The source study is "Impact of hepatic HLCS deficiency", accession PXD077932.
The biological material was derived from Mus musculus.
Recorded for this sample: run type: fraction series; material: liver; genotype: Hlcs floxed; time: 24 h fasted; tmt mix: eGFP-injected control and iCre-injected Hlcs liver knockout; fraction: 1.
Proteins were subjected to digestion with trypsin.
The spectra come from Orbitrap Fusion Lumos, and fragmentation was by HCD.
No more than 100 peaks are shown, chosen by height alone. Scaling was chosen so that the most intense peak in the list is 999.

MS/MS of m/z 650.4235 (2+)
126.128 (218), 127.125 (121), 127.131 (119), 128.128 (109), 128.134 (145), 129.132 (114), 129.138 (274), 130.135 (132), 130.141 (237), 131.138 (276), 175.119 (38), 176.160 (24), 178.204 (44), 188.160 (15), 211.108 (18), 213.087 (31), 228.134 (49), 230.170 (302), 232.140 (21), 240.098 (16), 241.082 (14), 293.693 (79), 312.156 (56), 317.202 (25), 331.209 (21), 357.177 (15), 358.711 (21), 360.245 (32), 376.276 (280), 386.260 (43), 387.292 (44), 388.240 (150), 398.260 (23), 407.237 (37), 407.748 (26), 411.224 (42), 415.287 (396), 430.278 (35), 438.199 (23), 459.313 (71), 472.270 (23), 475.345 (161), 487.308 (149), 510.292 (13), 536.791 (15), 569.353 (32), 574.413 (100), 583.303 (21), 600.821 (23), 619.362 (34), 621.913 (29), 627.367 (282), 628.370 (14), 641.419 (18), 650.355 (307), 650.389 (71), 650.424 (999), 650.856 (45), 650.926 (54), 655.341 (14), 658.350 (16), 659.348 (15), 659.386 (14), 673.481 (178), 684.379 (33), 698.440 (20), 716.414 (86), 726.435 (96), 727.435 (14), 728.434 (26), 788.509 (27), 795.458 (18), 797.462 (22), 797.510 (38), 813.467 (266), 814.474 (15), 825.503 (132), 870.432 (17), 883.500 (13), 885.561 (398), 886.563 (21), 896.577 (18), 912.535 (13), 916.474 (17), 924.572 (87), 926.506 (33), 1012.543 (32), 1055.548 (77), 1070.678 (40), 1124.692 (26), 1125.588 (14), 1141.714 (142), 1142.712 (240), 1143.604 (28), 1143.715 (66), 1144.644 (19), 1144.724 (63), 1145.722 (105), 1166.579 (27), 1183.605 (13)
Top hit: GK(tmt)PDVVVK(tmt)
Assignment confidence: very strong
Calculated monoisotopic mass: 1298.8328 Da
Precursor mass error: -0.2 ppm
Matched intensity: 65%
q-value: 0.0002
Source protein: Acetyl-CoA acetyltransferase, mitochondrial (Acat1, Q8QZT1)
Residues: 241-248
Organism: Mus musculus
Order not fixed by the main ion series: none
Ions assigned: 650.424 = prec^2, 885.561 = y6, 415.287 = b2, 230.170 = tag ion, 627.367 = b4, 376.276 = y1, 131.138 = tag reporter, 129.138 = tag reporter, 130.141 = tag reporter, 126.128 = tag reporter, 673.481 = y4, 475.345 = y2, 128.134 = tag reporter, 130.135 = tag reporter, 825.503 = b6, 127.125 = tag reporter, 127.131 = tag reporter, 129.132 = tag reporter, 128.128 = tag reporter, 574.413 = y3, 726.435 = b5, 924.572 = b7, 312.156 = internal PDV, 650.926 = prec^2 iso1, 387.292 = a2, 411.224 = internal PDVV, 797.510 = a6, 213.087 = internal PD, 621.913 = y7^2, 788.509 = y5, 398.260 = b2-17, 886.563 = y6 iso1, 698.440 = a5, 896.577 = a7, 641.419 = prec-18^2, 727.435 = b5 iso1, 628.370 = b4 iso1, 510.292 = internal PDVVV